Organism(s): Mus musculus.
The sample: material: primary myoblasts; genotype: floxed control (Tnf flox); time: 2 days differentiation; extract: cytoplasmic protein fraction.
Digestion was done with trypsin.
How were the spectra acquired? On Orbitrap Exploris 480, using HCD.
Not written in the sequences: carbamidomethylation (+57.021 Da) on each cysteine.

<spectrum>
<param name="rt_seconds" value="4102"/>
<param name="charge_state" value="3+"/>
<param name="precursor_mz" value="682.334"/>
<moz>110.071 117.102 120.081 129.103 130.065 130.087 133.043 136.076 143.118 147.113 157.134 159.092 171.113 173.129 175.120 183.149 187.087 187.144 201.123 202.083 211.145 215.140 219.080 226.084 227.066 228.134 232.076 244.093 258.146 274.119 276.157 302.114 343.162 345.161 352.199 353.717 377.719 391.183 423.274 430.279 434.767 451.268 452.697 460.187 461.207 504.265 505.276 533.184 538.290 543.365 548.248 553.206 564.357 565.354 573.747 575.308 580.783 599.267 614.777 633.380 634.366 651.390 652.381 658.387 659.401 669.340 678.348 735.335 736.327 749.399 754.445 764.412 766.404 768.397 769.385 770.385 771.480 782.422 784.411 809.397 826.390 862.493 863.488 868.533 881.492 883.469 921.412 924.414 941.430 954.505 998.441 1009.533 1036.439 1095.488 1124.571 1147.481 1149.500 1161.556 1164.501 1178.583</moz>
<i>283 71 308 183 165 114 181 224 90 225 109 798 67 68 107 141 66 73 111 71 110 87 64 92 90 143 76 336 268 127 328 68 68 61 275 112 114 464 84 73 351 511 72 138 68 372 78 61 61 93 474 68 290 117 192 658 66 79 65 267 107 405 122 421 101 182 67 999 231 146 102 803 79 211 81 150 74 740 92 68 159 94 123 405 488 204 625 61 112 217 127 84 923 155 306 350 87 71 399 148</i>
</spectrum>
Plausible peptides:
1) LTHVISMVQDWCALDEK	99%
Modifications: only the fixed ones
Matched intensity: 65%
Bond coverage: 15 of 16
Source protein: E3 ubiquitin-protein ligase UBR2 (Ubr2, Q6WKZ8)
Location: 544-560
Observed mass: 2043.980 Da
Order not shown by the fragments: L1-T2
Ions assigned:
mz,ion
110.071,imm. H
129.103,y1-18
130.087,y1-17
133.043,imm. C(cam)
147.113,y1
159.092,imm. W
173.129,internal IS-28
187.087,y3-18^2
187.144,a2
201.123,internal IS
215.140,b2
219.080,internal SM
228.134,internal VQ
232.076,internal CA
244.093,internal QD
258.146,y2-18
274.119,internal DW-28
276.157,y2
302.114,internal DW
343.162,internal VQD
345.161,internal CAL
352.199,b3
391.183,y3
423.274,a4
451.268,b4
452.697,y7-17^2
460.187,internal CALD
461.207,y7^2
504.265,y4
505.276,b9^2
533.184,internal DWCA
564.357,b5
573.747,y9-18^2
575.308,y5
633.380,b6-18
651.390,b6
735.335,y6
764.412,b7-18
782.422,b7
863.488,b8-18
881.492,b8
921.412,y7
941.430,b16-17^2
1009.533,b9
1036.439,y8
1124.571,b10
1147.481,y9-17
1164.501,y9
Apparently also in the isolation window: VAEIHQALNSDPIDLAALR, 3+, precursor 682.71. Ions: b2 171.113, y1 175.120, y4 430.279, y5 543.365, y6 658.387, b7 749.399, b11 1178.583